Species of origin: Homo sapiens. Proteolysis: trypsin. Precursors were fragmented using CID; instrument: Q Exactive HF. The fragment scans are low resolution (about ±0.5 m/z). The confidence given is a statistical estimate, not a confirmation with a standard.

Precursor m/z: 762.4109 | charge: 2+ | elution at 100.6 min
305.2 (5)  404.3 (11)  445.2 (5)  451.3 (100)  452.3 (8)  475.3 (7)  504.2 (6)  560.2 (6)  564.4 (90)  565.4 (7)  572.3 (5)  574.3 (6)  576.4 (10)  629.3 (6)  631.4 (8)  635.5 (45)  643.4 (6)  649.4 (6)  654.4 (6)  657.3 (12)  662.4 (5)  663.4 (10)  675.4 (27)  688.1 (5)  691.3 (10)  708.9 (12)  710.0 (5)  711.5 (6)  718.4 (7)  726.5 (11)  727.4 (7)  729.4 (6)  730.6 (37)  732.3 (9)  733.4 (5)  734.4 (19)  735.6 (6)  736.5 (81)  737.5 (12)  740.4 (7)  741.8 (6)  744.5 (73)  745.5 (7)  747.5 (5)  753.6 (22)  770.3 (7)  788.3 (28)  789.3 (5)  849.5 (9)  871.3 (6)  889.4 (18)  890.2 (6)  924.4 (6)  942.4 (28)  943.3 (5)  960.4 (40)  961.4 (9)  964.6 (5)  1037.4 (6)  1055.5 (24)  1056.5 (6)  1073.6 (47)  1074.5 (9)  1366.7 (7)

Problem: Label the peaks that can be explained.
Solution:
mz,ion
445.2,b4
451.3,y1
452.3,y1 iso1
560.2,b5
564.4,y2
565.4,y2 iso1
635.5,y3
654.4,y9++
657.3,b6-H2O
675.4,b6
718.4,y4-H2O
736.5,y4
737.5,y4 iso1
753.6,p-H2O++
770.3,b7-H2O
788.3,b7
789.3,b7 iso1
849.5,y5
871.3,b8-H2O
889.4,b8
890.2,b8 iso1
942.4,b9-H2O
943.3,b9-H2O iso1
960.4,b9
961.4,b9 iso1
964.6,y6
1055.5,b10-H2O
1073.6,b10
1074.5,b10 iso1

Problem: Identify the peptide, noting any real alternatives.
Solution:
  TDLDDDITALK[+304.2071] - 99%

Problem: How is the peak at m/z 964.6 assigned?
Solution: The ion y6 accounts for m/z 964.6: the last 6 residues (DITALK), charge 1+.